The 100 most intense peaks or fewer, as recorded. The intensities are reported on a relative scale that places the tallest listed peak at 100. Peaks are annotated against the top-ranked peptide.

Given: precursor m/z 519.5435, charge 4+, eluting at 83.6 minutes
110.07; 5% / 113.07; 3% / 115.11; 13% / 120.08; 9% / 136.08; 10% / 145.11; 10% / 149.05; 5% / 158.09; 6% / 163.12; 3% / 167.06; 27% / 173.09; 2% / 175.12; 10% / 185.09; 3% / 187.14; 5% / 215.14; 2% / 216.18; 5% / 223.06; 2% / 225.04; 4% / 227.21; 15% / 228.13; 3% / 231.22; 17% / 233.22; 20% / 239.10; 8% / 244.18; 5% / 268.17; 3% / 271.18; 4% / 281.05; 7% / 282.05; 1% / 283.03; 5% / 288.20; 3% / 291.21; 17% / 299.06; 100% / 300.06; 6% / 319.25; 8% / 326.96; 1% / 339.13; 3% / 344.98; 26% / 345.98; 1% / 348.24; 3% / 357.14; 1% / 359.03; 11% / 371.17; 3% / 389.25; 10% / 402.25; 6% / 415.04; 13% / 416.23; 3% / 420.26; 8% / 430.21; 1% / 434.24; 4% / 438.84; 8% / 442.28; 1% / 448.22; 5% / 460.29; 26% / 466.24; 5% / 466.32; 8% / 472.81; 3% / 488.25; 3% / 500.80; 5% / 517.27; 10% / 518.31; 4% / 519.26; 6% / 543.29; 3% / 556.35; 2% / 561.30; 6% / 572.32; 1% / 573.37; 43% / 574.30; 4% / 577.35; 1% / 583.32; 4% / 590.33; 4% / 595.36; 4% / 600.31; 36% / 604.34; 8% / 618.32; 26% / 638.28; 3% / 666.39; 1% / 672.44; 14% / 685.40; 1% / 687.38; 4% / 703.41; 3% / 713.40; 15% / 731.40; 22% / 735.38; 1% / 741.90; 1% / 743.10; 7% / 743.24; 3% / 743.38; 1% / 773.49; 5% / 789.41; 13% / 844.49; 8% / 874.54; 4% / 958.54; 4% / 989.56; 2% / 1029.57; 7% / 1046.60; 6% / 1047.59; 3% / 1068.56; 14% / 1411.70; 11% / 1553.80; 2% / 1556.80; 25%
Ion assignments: 175.12: y1, 288.20: y2, 389.25: y3, 460.29: y4, 573.37: y5, 672.44: y6, 773.49: y7, 874.54: y8, 989.56: y9, 1046.60: y10, 244.18: b1, 517.27: b4, 618.32: b5, 731.40: b6, 844.49: b7, 958.54: b8, 1029.57: b9, 158.09: y1-NH3, 271.18: y2-NH3, 442.28: y4-H2O, 556.35: y5-NH3, 600.31: b5-H2O, 713.40: b6-H2O, 216.18: a1, 590.33: a5, 703.41: a6, 145.11: tag ion, 115.11: reporter ion
Interpretation: [+144.1021]-VSEGTLLNAGDTTVLATIR (0.99)
Modifications: an iTRAQ 4-plex tag on the N-terminus | Mass error: +2.7 ppm | Explained intensity: 36% | Bonds covered: 16 of 18 | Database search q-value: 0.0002 | Order not shown by the fragments: S2-G4

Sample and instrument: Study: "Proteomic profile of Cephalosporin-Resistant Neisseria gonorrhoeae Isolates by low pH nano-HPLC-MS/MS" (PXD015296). Taxon: Neisseria gonorrhoeae. Sample details: material: cells; medium: GC agar; time: 20 h growth; extract: whole-cell lysate, tryptic peptides; itraq channels: reference strain ATCC 49226 (114) and three cephalosporin-resistant clinical isolates (115, 116, 117). Digestion enzyme: trypsin. Mass spectrometer: Q Exactive.